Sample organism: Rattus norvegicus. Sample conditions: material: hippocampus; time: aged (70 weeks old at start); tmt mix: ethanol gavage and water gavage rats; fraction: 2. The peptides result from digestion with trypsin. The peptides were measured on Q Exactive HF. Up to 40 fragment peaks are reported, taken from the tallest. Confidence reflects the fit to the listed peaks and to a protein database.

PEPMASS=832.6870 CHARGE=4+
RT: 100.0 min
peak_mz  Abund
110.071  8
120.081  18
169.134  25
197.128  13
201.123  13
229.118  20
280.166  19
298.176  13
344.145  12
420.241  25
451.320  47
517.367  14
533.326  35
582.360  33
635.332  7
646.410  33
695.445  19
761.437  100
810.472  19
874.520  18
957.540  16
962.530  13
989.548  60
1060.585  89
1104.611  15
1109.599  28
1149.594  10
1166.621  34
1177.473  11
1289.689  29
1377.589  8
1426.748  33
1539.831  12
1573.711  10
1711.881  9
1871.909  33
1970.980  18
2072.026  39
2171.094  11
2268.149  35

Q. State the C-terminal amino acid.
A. Lysine [K].

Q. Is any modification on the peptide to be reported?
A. Yes, it is modified: a TMTpro tag on the N-terminus, deamidation on N1, carbamidomethylation on C12 and a TMTpro tag on K24.

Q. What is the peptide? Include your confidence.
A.
- (tmtpro)-N(deam)LLDIDAPVTVC(cam)GDIHGQFFDLMK(tmtpro) | confident, 99%

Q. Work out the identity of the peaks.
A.
mz,ion
110.071,imm(H)
120.081,imm(F)
169.134,int PV-CO
197.128,int PV
201.123,int VT
229.118,int LD
280.166,int PVT-H2O
298.176,int PVT
344.145,int DID
420.241,b1
451.320,y1
533.326,b2
582.360,y2
646.410,b3
695.445,y3
761.437,b4
810.472,y4
874.520,b5
957.540,y5
989.548,b6
1060.585,b7
1104.611,y6
1289.689,y8
1426.748,y9
1539.831,y10
1711.881,y12
1871.909,y13
1970.980,y14
2072.026,y15
2171.094,y16
2268.149,y17